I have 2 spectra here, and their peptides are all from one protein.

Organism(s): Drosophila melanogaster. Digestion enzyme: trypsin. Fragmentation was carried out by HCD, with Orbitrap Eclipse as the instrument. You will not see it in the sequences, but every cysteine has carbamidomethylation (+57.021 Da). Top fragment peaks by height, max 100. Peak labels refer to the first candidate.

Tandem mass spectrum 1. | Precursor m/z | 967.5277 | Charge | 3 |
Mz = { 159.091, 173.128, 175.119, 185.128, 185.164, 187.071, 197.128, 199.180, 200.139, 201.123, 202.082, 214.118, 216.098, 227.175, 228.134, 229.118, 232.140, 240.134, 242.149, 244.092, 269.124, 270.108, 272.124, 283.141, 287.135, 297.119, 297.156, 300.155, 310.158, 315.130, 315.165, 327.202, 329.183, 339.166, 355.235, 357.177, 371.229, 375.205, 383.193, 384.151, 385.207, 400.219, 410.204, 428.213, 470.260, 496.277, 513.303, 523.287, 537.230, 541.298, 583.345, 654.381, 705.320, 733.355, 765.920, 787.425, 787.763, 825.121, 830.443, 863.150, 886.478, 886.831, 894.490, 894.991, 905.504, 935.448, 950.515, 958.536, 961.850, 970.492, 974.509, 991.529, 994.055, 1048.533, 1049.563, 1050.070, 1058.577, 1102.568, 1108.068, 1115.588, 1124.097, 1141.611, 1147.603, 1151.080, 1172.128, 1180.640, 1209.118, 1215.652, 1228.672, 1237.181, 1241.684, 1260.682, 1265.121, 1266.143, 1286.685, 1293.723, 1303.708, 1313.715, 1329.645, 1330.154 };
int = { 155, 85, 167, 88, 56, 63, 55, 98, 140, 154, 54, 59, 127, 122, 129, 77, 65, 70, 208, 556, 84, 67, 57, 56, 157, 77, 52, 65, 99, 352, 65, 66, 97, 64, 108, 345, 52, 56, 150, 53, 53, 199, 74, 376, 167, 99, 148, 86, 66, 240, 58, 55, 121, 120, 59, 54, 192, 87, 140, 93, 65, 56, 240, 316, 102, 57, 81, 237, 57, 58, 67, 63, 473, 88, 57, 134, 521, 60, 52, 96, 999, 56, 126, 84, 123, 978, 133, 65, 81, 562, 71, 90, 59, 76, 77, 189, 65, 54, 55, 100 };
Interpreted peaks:
175.119,y1
375.205,y6++
991.529,y8
1303.708,y11
765.920,y13++
830.443,y14++
894.490,y15++
958.536,y16++
994.055,y17++
1058.577,y18++
1124.097,y19++
1180.640,y20++
1237.181,y21++
1293.723,y22++
905.504,y24+++
187.071,b2
244.092,b3
315.130,b4
428.213,b5
541.298,b6
654.381,b7
1241.684,b12
287.135,y2-NH3
974.509,y8-NH3
1102.568,y9-NH3
1215.652,y10-NH3
1286.685,y11-NH3
1049.563,y18-H2O++
1050.070,y18-NH3++
1115.588,y19-NH3++
1172.128,y20-NH3++
1228.672,y21-NH3++
297.119,b4-H2O
410.204,b5-H2O
523.287,b6-H2O
216.098,a3
400.219,a5
513.303,a6
961.850,p-NH3+++
185.128,int AL
199.180,int LL-CO
200.139,int AK
227.175,int LL
228.134,int NI
242.149,int LQ
272.124,int EAA
329.183,int EAK
339.166,int ENI-H2O
355.235,int LQL
357.177,int ENI
385.207,int LEAA
894.991,y15++ M+1
Possible identities:
- ADGALLLMEAKKENIALQLEAAFRER 99%

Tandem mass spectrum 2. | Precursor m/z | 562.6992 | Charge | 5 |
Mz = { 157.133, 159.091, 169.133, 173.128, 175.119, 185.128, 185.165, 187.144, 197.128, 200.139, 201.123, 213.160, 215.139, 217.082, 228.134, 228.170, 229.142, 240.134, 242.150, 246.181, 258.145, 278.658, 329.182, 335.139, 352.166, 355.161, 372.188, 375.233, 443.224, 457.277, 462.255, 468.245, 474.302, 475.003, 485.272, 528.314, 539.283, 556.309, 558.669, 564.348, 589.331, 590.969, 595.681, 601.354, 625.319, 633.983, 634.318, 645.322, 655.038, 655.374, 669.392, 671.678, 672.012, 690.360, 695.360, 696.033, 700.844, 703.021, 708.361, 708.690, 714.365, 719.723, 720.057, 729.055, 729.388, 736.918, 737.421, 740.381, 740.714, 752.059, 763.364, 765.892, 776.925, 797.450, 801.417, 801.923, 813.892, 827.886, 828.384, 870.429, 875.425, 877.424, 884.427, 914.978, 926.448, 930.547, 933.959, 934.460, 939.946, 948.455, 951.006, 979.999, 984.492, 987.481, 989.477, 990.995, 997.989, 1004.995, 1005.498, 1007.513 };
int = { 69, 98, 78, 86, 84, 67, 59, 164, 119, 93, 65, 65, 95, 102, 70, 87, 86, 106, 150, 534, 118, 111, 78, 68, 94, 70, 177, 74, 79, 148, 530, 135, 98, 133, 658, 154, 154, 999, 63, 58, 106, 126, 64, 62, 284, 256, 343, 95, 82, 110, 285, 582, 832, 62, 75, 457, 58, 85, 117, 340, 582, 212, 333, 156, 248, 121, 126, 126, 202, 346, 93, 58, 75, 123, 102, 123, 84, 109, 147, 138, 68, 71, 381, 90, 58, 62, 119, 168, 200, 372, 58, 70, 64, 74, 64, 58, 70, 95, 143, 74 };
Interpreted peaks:
246.181,y2
462.255,y4
625.319,y5
590.969,y15+++
633.983,y16+++
671.678,y17+++
714.365,y18+++
752.059,y19+++
258.145,b2
372.188,b3
485.272,b4
556.309,b5
278.658,b5++
669.392,b6
797.450,b7
696.033,b18+++
729.055,b19+++
228.170,y2-H2O
240.134,b2-H2O
355.161,b3-NH3
468.245,b4-NH3
539.283,b5-NH3
457.277,a4
528.314,a5
157.133,int IA-CO
185.128,int IA
200.139,int NI-CO
217.082,int SE
228.134,int NI
242.150,int LQ
634.318,y16+++ M+1
672.012,y17+++ M+1
729.388,b19+++ M+1
Possible identities:
- KENIALQLEAAFRERAMNVYSEVK 99%

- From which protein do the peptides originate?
  ATP synthase subunit b, mitochondrial (ATPsynB, Q94516).

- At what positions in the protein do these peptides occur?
  ADGALLLMEAKKENIALQLEAAFRER (150-175), KENIALQLEAAFRERAMNVYSEVK (161-184).

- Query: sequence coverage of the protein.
  Coverage = 35/243 residues = 14%.